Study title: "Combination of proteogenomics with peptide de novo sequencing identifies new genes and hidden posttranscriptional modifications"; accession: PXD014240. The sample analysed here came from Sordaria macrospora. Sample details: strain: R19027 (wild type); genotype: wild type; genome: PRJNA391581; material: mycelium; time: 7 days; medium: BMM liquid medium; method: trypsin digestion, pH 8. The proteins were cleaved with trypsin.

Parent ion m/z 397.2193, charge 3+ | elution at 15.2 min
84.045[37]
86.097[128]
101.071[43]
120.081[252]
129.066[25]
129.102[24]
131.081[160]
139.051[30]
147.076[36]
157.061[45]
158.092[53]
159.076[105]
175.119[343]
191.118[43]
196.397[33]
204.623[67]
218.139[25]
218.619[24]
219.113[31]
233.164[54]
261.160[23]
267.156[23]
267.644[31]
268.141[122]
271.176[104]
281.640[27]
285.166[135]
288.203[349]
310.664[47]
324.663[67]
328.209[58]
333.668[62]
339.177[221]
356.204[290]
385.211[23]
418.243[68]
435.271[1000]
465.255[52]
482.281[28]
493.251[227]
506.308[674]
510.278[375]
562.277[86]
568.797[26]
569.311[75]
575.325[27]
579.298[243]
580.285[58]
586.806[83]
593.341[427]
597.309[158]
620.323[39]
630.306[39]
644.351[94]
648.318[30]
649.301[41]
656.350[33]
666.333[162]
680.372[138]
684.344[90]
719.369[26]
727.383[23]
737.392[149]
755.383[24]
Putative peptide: QRAPGSSAFLR
Certainty: 99%
Could also be: none
Molecular formula: C51H84N18O15 | Calculated mass: 1188.6364 Da | Explained intensity: 86% | Cleavages seen: 9 of 10 | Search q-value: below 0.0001 | Protein: UBA domain-containing protein (SMACR_07551, A0A8S8ZZB0) | Protein positions: 218-228 | Protein's organism: Sordaria macrospora
Peak identities:
84.045[37] <immonium Q-17>
86.097[128] <immonium L/I>
101.071[43] <a1>
120.081[252] <immonium F>
129.066[25] <none>
129.102[24] <none>
131.081[160] <internal SA-28>
139.051[30] <none>
147.076[36] <none>
157.061[45] <none>
158.092[53] <y1-17>
159.076[105] <internal SA>
175.119[343] <y1>
191.118[43] <internal AF-28>
196.397[33] <none>
204.623[67] <none>
218.139[25] <y3^2>
218.619[24] <b4-17^2>
219.113[31] <internal AF>
233.164[54] <internal FL-28>
261.160[23] <internal FL>
267.156[23] <b2-18>
267.644[31] <none>
268.141[122] <b2-17>
271.176[104] <y2-17>
281.640[27] <none>
285.166[135] <b2>
288.203[349] <y2>
310.664[47] <none>
324.663[67] <none>
328.209[58] <a3>
333.668[62] <b7-18^2>
339.177[221] <b3-17>
356.204[290] <b3>
385.211[23] <none>
418.243[68] <y3-17>
435.271[1000] <y3>
465.255[52] <none>
482.281[28] <a5>
493.251[227] <b5-17>
506.308[674] <y4>
510.278[375] <b5>
562.277[86] <none>
568.797[26] <none>
569.311[75] <none>
575.325[27] <y5-18>
579.298[243] <b6-18>
580.285[58] <b6-17>
586.806[83] <none>
593.341[427] <y5>
597.309[158] <b6>
620.323[39] <none>
630.306[39] <none>
644.351[94] <none>
648.318[30] <none>
649.301[41] <none>
656.350[33] <a7>
666.333[162] <b7-18>
680.372[138] <y6>
684.344[90] <b7>
719.369[26] <none>
727.383[23] <a8>
737.392[149] <y7>
755.383[24] <b8>